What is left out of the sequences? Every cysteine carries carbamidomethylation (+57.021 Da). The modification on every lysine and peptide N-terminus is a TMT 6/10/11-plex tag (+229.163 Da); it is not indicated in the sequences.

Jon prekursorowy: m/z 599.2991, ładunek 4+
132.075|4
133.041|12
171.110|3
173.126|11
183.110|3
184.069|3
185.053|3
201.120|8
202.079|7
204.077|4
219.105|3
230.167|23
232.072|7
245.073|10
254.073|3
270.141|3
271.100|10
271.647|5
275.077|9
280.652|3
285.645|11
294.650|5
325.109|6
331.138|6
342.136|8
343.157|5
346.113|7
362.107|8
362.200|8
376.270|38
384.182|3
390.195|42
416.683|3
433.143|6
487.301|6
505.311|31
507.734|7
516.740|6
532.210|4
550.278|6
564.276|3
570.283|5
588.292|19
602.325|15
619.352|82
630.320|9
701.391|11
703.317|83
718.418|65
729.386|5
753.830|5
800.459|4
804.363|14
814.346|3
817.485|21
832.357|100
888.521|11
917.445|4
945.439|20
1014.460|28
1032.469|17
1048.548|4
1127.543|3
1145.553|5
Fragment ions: [(376.270, "y1"), (505.311, "y2"), (619.352, "y3"), (718.418, "y4"), (817.485, "y5"), (888.521, "y6"), (1048.548, "y7"), (390.195, "b1"), (588.292, "b3"), (703.317, "b4"), (832.357, "b5"), (945.439, "b6"), (1032.469, "b7"), (1145.553, "b8"), (487.301, "y2-H2O"), (602.325, "y3-NH3"), (701.391, "y4-NH3"), (800.459, "y5-NH3"), (570.283, "b3-H2O"), (814.346, "b5-H2O"), (1014.460, "b7-H2O"), (1127.543, "b8-H2O"), (362.200, "a1"), (804.363, "a5"), (917.445, "a6"), (171.110, "AV internal"), (173.126, "LS-CO internal"), (183.110, "LS-H2O internal"), (184.069, "SN-H2O internal"), (201.120, "LS internal"), (202.079, "SN internal"), (204.077, "CA-CO internal"), (232.072, "CA internal"), (245.073, "DE internal"), (275.077, "NC internal"), (331.138, "CAV internal"), (343.157, "VNE internal"), (346.113, "NCA internal"), (362.107, "SNC internal"), (433.143, "SNCA internal"), (133.041, "imm C(cam)"), (230.167, "tag ion")]
Suggested sequence: CPTDELSLSNCAVVNEK, 99%
Modified residues: only the fixed ones
Molecular formula: C94[13C]8H170N24[15N]2O35S2
Calculated monoisotopic mass: 2393.1972 Da
Precursor mass error: -12.5 ppm
Intensity explained: 87%
From protein: Vesicle-fusing ATPase (Nsf, P46460)
Organism: Mus musculus
Observed mass: 2393.167 Da
Residues whose order the peaks leave open: P2-T3, S9-N10

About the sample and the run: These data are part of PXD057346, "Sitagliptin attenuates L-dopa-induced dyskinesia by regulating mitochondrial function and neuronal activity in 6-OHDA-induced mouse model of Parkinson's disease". Origin (species): Mus musculus. Sample conditions: run type: fraction series; material: striatum; mixed conditions: vehicle + L-dopa and sitagliptin + L-dopa; fraction: fraction 11. The digesting enzyme was trypsin. The spectra come from Orbitrap Exploris 240, and fragmentation was by HCD.